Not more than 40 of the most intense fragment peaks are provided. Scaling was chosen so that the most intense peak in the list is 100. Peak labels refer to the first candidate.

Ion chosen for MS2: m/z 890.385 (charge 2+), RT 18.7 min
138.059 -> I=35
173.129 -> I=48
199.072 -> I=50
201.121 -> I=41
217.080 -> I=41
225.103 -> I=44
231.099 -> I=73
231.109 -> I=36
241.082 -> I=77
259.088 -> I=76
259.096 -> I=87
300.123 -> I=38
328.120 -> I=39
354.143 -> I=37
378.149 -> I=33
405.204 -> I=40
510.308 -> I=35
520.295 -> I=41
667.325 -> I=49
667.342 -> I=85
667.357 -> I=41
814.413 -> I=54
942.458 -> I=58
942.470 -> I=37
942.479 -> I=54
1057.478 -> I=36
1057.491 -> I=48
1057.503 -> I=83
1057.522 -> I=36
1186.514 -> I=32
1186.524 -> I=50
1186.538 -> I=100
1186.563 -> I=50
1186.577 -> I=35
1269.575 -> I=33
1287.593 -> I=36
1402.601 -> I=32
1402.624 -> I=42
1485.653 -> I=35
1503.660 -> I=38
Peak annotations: a2 (173.129), b2 (201.121), y2-H2O (259.096), SHE internal (354.143), y3 (378.149), b5-H2O (520.295), b6 (667.342), b7 (814.413), b8 (942.470), b9 (1057.491), b10 (1186.538), b11-H2O (1269.575), b11 (1287.593), b12 (1402.601), b13-H2O (1485.653), b13 (1503.660)
Putative peptide: SLLSHEFQDETDTEE
Match probability: 99%
Also possible: none found
PTMs: none
Calculated mass: 1778.7483 Da
Share of listed intensity explained: 41%
Cleavages seen: 9 of 14
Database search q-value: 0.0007
Measured neutral mass: 1778.755 Da
Order not fixed by the main ion series: S1-L2, L3-E6

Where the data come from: Derived from Homo sapiens. Sample details: run type: fraction series; strain: IHW09084; material: HLA-homozygous B lymphoblastoid cells; medium: RPMI with 15% fetal bovine serum and sodium pyruvate; extract: HLA-DQ-bound peptides (SPVL3 antibody affinity eluate); fraction: RP-HPLC fraction 21. Digestion: none; peptides measured without protease treatment. The mass spectrometer used for acquisition was TripleTOF 5600.